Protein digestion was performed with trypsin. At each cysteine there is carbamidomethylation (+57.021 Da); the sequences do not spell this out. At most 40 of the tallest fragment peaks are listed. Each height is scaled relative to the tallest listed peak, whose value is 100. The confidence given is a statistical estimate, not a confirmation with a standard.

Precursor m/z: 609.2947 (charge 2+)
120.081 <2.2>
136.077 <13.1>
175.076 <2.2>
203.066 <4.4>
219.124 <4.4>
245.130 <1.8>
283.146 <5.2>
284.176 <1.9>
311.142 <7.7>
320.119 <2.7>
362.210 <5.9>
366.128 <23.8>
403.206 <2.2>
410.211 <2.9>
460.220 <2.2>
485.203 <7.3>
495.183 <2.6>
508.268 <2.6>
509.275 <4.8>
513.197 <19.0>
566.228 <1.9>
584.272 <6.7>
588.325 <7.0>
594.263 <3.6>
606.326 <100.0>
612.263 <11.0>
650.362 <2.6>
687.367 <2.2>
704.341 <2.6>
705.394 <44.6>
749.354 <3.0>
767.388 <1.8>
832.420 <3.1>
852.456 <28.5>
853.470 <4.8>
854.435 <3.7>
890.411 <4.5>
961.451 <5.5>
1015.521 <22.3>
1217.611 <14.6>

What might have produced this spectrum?
SDYFVPFSAGK
Conf.: 99%

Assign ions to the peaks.
y6 606.326 | y7 705.394 | y8 852.456 | b3 366.128 | y9 1015.521 | b4 513.197 | imm. Y 136.077 | b5 612.263 | a4 485.203 | y6-H2O 588.325 | a5 584.272 | y4 362.210 | y5 509.275 | b2 203.066 | b5-H2O 594.263 | b4-H2O 495.183 | y9 2+ 508.268 | imm. F 120.081 | internal-PFSAG 460.220 | internal-PF 245.130

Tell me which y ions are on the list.
y4, y5, y6, y7, y8 and y9.